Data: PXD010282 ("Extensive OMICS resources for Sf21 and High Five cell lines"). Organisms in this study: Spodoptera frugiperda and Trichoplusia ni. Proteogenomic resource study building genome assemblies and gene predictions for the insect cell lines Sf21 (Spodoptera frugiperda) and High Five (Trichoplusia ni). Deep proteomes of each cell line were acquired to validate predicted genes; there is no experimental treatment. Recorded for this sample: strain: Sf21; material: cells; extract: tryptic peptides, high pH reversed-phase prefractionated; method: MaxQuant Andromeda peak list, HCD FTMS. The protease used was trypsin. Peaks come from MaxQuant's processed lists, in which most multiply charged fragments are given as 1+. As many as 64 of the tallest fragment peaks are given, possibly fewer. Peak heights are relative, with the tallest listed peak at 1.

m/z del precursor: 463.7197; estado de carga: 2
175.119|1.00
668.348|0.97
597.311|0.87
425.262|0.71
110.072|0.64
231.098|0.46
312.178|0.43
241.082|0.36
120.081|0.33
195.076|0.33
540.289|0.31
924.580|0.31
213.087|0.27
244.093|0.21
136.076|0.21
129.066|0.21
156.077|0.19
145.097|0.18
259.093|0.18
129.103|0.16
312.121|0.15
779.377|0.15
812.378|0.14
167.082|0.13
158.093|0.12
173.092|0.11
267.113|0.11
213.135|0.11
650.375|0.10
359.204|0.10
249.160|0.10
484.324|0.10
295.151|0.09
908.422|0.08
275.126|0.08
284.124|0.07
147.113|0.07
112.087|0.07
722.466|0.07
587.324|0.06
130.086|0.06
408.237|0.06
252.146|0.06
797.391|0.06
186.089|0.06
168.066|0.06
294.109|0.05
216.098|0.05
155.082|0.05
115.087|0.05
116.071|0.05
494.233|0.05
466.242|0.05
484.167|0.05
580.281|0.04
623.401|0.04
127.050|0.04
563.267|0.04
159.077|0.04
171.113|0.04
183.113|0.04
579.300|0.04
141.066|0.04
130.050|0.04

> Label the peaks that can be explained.
175.12: y1
312.18: y2
425.26: y3
540.29: y4
597.31: y5
668.35: y6
797.39: y7
259.09: b2
158.09: y1-NH3
295.15: y2-NH3
408.24: y3-NH3
579.30: y5-H2O
580.28: y5-NH3
779.38: y7-H2O
241.08: b2-H2O
312.12: b3-H2O
484.17: b5-H2O
231.10: a2
129.07: AG internal
244.09: AGD internal
110.07: H immonium
112.09: R-NH3 immonium

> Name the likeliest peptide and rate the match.
EEAGDLHR 0.99

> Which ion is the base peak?
The peak at m/z 175.119 is y1: the last residue (R), charge 1+.

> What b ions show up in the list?
b2.

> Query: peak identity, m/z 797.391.
At m/z 797.391 the ion is y7, which denotes the last 7 residues (EAGDLHR), charge 1+.